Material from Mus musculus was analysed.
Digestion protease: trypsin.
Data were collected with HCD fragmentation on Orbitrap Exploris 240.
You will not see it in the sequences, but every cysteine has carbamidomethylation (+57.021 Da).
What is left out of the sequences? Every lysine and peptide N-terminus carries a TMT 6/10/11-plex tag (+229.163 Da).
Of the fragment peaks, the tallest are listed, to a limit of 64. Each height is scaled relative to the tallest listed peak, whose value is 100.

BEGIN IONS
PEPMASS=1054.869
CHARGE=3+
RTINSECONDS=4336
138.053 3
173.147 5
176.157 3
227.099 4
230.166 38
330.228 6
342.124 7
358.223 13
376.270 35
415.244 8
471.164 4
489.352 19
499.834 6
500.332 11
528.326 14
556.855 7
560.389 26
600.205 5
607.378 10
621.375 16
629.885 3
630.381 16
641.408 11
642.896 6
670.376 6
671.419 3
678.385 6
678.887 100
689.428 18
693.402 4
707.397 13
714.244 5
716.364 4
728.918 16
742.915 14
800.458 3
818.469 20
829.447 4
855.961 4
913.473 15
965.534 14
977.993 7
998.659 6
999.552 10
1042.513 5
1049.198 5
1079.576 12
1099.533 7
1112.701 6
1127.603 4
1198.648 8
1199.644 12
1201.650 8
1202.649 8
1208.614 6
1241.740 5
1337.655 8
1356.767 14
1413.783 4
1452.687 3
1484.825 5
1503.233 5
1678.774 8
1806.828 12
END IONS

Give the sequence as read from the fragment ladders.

Since the precursor at m/z 1054.869 has charge 3+, its neutral mass is 3161.585 Da.

In the y series, reading runs from the C-terminus and begins at water plus a proton (19.018):
y1 376.270: +357.252 = K(+229.16)
y2 489.352: +113.082 = L/I
y3 560.389: +71.037 = A
y4 689.428: +129.039 = E
y5 818.469: +129.041 = E
y6 965.534: +147.065 = F
y7 1079.576: +114.042 = N
y8 1208.614: +129.038 = E
y9 1337.655: +129.041 = E
y10 1452.687: +115.032 = D
y12 1678.774: +226.087 = a gap that could be E + P
y? 1806.828: +128.054 = a gap that could be Q, or A + G
Going from the last y ion to the whole peptide (MH+): 1355.76 = unidentified residues

b series (read from the N-terminus; start 1.007, a proton):
b1 358.223: +357.216 = Q with the terminal +229.16
b2 415.244: +57.021 = G
b3 528.326: +113.082 = L/I
b4 641.408: +113.082 = L/I
b5 998.659: +357.251 = K(+229.16)
b6 1112.701: +114.042 = N
b7 1241.740: +129.039 = E
b8 1356.767: +115.027 = possibly D
b9 1413.783: +57.016 = G
b10 1484.825: +71.042 = A

Result: QGLLKNE[gap 115.027]GA[gap 226.087]DEENFEEALK, incomplete where a mass is shown. L = Leu or Ile.

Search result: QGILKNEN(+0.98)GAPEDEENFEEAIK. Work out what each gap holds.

Gap 115.027 -> N(+0.98) (115.027)
Gap 226.087 -> PE (226.095)
Total: 3161.634 Da calculated, 3161.585 Da from the precursor.

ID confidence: high, 99%
Explained peaks:
| m/z | ion |
|---|---|
| 376.270 | y1 +K |
| 489.352 | y2 +I |
| 560.389 | y3 +A |
| 689.428 | y4 +E |
| 818.469 | y5 +E |
| 965.534 | y6 +F |
| 1079.576 | y7 +N |
| 1208.614 | y8 +E |
| 1337.655 | y9 +E |
| 1452.687 | y10 +D |
| 1678.774 | y12 +PE |
| 1806.828 | y14 +GA |
| 358.223 | b1 +Q |
| 415.244 | b2 +G |
| 528.326 | b3 +I |
| 641.408 | b4 +L |
| 998.659 | b5 +K |
| 499.834 | b5^2+ |
| 1112.701 | b6 +N |
| 556.855 | b6^2+ |
| 1241.740 | b7 +E |
| 621.375 | b7^2+ |
| 1356.767 | b8 +N(+0.98) |
| 678.887 | b8^2+ |
| 1413.783 | b9 +G |
| 707.397 | b9^2+ |
| 1484.825 | b10 +A |
| 742.915 | b10^2+ |
| 855.961 | b12^2+ +PE |
| 913.473 | b13^2+ +D |
| 977.993 | b14^2+ +E |
| 1042.513 | b15^2+ +E |
| 1099.533 | b16^2+ +N |
| 671.419 | y4-H2O |
| 800.458 | y5-H2O |
| 670.376 | b8-NH3^2+ |
| 330.228 | a1 |
| 500.332 | a3 |
| 1049.198 | parent-NH3^3+ |
| 227.099 | internal-PE |
| 342.124 | internal-PED |
| 471.164 | internal-PEDE |
| 600.205 | internal-PEDEE |
| 714.244 | internal-PEDEEN |
| 716.364 | internal-KNEN(+0.98) |
| 230.166 | intact tag |